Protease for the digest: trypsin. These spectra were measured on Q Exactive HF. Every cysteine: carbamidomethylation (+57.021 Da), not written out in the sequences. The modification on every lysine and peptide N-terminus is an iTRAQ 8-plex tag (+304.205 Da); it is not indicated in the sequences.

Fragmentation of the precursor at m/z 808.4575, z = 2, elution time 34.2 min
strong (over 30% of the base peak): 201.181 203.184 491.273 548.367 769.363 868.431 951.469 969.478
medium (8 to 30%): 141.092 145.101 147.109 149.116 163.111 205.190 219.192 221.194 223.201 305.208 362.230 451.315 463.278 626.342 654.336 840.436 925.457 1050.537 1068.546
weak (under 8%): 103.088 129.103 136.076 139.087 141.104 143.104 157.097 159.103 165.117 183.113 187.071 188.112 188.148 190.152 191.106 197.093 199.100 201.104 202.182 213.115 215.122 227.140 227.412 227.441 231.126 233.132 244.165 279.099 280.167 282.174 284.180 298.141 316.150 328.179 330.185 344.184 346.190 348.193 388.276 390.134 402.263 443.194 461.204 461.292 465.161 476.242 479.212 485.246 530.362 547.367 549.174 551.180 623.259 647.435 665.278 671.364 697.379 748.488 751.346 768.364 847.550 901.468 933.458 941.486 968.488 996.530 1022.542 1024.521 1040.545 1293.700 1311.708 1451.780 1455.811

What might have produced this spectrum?
GEYDVTVPK - high

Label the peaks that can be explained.
- Imm-Y, 136.076
- internal-DVT-H2O, 298.141
- internal-DVT, 316.150
- b1, 362.230
- y1, 451.315
- a2, 463.278
- internal-YDVT, 479.212
- b2, 491.273
- y2, 548.367
- a3, 626.342
- y3, 647.435
- b3, 654.336
- y4, 748.488
- b4-H2O, 751.346
- b4, 769.363
- a5, 840.436
- y5, 847.550
- b5, 868.431
- a6, 941.486
- b6-H2O, 951.469
- b6, 969.478
- a7, 1040.545
- b7-H2O, 1050.537
- b7, 1068.546

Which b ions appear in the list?
b1, b2, b3, b4, b5, b6 and b7.